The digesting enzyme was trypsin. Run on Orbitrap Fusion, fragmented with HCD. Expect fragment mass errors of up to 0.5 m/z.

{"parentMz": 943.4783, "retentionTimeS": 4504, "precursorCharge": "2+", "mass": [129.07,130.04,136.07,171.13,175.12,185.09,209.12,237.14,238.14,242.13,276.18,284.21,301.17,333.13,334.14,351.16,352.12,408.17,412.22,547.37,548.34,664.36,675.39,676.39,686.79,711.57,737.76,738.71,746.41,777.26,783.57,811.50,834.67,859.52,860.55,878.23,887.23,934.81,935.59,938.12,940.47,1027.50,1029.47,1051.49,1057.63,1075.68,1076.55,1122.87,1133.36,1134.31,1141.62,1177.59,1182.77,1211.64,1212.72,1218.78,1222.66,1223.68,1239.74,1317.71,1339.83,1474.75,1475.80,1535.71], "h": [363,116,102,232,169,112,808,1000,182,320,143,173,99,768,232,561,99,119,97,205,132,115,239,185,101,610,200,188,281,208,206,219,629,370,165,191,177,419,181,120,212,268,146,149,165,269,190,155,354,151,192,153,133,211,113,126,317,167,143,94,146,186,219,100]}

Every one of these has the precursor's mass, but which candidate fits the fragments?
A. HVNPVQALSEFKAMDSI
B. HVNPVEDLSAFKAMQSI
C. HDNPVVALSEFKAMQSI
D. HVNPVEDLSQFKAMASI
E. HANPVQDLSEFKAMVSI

HVNPVQALSEFKAMDSI, option A. Matched ions (b and y): 20 for A, 9 for B, 3 for C, 9 for D and 4 for E.

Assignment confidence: near certain, 99%
Marked peaks: y6 664.36, y7 811.50, y8 940.47, y9 1027.50, y11 1211.64, y12 1339.83, y14 1535.71, b2 237.14, b3 351.16, b5 547.37, b6 675.39, b7 746.41, b8 859.52, b10 1075.68, b11 1222.66, b13++ 711.57, b15++ 834.67, b3-H2O 333.13, b10-H2O 1057.63, a2 209.12, y3 or b3-NH3 334.14, parent-H2O++ 934.81, b3 isotope 352.12, b8 isotope 860.55, b10 isotope 1076.55, y11 isotope 1212.72, b11 isotope 1223.68